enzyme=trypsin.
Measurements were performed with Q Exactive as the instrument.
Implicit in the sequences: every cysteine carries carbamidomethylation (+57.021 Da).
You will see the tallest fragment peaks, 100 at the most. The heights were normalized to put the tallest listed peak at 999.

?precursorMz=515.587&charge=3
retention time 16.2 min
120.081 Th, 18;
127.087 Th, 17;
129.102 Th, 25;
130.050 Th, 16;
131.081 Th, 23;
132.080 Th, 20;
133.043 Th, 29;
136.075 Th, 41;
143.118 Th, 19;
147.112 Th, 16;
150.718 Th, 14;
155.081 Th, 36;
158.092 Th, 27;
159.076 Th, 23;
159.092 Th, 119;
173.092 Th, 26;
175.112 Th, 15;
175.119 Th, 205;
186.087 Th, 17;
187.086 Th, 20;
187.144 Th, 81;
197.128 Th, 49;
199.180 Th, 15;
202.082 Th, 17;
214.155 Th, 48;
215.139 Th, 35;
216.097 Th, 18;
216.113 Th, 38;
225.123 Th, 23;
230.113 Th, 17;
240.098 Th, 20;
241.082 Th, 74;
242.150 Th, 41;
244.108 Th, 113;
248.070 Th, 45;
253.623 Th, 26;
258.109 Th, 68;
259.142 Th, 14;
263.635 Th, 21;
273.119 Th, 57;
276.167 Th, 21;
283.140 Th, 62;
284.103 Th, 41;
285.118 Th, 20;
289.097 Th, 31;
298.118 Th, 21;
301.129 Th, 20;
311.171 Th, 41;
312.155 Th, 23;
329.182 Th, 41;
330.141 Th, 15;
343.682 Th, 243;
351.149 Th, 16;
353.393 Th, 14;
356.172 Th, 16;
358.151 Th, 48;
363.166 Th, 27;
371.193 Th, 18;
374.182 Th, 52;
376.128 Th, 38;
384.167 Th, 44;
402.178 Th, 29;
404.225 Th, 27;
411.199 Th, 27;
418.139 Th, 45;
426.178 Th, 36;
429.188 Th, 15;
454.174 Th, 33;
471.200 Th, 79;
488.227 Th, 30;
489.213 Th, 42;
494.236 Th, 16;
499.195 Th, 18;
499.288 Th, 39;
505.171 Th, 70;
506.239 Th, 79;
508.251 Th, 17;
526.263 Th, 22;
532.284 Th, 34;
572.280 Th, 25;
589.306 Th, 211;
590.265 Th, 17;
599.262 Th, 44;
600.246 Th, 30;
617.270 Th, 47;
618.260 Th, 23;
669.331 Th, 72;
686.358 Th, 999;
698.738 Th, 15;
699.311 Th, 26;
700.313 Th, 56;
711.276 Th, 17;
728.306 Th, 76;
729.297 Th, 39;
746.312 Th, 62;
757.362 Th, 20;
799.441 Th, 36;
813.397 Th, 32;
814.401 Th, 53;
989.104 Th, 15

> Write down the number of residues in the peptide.
Peptide length = 13 residues.

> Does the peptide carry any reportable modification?
Negative.

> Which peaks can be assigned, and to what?
y1 +R: 175.12
y2 +T: 276.17
y3 +Q: 404.23
y4 +Q: 532.28
y5 +G: 589.31
y6 +P: 686.36
y6^2: 343.68
y7 +I: 799.44
b2 +QI: 242.15
b3 +S: 329.18
b4 +C: 489.21
b5 +Q: 617.27
b6 +E: 746.31
y1-NH3: 158.09
y2-NH3: 259.14
y5-NH3: 572.28
y6-NH3: 669.33
b2-NH3: 225.12
b3-H2O: 311.17
b3-NH3: 312.16
b4-H2O: 471.20
b5-H2O: 599.26
b5-NH3: 600.25
b6-H2O: 728.31
a2: 214.16
int PG-CO: 127.09
int PG: 155.08
int GQ: 186.09
int QT: 230.11
int QE-H2O: 240.10
int SC: 248.07
int QE: 258.11
int PGQ: 283.14
int CQ: 289.10
int QEI: 371.19
int SCQ: 376.13
int PGQQ: 411.20
int CQE: 418.14
int SCQE: 505.17
imm(C(cam)): 133.04

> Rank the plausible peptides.
QISCQEIPGQQTR
Probability correct: 99%

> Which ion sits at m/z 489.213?
m/z 489.213 is labelled b4, which refers to the first 4 residues (QISC), charge 1+.